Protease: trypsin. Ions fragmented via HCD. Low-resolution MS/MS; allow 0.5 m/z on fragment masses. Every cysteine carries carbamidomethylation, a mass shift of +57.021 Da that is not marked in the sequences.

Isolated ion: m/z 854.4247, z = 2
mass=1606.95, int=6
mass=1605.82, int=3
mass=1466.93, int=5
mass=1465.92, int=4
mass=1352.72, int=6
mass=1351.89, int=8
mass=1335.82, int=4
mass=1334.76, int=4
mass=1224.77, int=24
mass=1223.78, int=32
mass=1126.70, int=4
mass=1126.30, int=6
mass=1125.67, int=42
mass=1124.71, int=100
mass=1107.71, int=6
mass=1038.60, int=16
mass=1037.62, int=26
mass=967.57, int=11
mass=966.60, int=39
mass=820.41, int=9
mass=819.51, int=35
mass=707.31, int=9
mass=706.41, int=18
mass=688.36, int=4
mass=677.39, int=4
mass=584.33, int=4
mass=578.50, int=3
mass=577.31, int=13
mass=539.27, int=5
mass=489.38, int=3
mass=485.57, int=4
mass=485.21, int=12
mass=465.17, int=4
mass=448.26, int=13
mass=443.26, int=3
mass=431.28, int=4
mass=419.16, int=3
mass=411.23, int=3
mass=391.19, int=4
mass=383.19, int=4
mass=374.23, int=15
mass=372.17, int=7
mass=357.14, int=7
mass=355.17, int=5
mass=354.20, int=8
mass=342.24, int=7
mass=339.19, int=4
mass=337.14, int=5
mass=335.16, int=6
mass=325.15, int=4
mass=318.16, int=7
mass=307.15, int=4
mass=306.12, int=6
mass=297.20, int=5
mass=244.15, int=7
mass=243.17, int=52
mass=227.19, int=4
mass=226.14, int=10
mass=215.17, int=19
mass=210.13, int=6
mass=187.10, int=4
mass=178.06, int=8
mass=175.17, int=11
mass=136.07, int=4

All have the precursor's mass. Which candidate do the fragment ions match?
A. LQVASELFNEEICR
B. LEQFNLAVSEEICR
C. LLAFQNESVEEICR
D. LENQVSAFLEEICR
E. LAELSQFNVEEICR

D (LENQVSAFLEEICR). Count of matched b and y ions: 8 for A, 8 for B, 6 for C, 16 for D and 5 for E.

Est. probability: 0.99
Ion assignments: y1 175.17; y2 335.16; y3 448.26; y4 577.31; y5 706.41; y6 819.51; y7 966.60; y8 1037.62; y9 1124.71; y10 1223.78; y11 1351.89; y12 1465.92; b2 243.17; b3 357.14; b4 485.21; b5 584.33; y2-NH3 318.16; y3-NH3 431.28; y5-H2O 688.36; y11-NH3 1334.76; b3-H2O 339.19; a2 215.17; y4 isotope 578.50; y5 isotope 707.31; y6 isotope 820.41; y7 isotope 967.57; y8 isotope 1038.60; y9 isotope 1125.67; y10 isotope 1224.77; y11-NH3 isotope 1335.82; y11 isotope 1352.72